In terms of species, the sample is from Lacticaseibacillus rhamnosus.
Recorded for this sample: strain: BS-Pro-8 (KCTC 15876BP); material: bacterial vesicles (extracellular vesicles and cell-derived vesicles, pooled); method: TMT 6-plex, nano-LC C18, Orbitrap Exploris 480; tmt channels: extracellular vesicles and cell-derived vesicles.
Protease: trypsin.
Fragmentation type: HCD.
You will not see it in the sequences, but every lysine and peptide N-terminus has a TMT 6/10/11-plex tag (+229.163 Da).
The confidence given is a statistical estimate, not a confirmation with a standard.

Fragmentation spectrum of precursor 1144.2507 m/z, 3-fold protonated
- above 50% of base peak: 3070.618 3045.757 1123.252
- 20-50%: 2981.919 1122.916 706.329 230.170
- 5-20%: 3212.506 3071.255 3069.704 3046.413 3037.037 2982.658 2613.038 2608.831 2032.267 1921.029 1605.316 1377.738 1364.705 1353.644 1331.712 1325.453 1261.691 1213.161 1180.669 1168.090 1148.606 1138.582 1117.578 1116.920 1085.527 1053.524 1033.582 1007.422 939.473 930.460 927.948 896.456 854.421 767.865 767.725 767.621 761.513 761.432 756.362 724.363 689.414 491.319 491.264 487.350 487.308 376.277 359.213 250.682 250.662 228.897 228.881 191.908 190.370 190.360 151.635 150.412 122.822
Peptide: ETMDGEDM[Oxidation]KPVFSIDLDTGSVANQK, probability 90%
Modified residues: oxidation on M8; Calculated mass: 3429.7252 Da; Mass error: +1.5 ppm; Backbone bonds with an ion: 11 of 24; Observed mass: 3429.730 Da; Residues whose order the peaks leave open: T2-D4, G5-D7, M8-K9, P10-V11, S13-D15, T18-V21, A22-Q24
Fragment annotation: cleaved tag at 230.170, b1 at 359.213, y1 at 376.277, y2-NH3 at 487.308, y4 at 689.414, b4 at 706.329, b9^2 at 756.362, b11^2 at 854.421, b12^2 at 927.948, b7 at 1007.422, y8 at 1033.582, b15^2 at 1085.527, prec-CH4SO^3 at 1122.916, prec-CH4SO^3 13C at 1123.252, prec-NH3^3 at 1138.582, y9 at 1148.606, y10 at 1261.691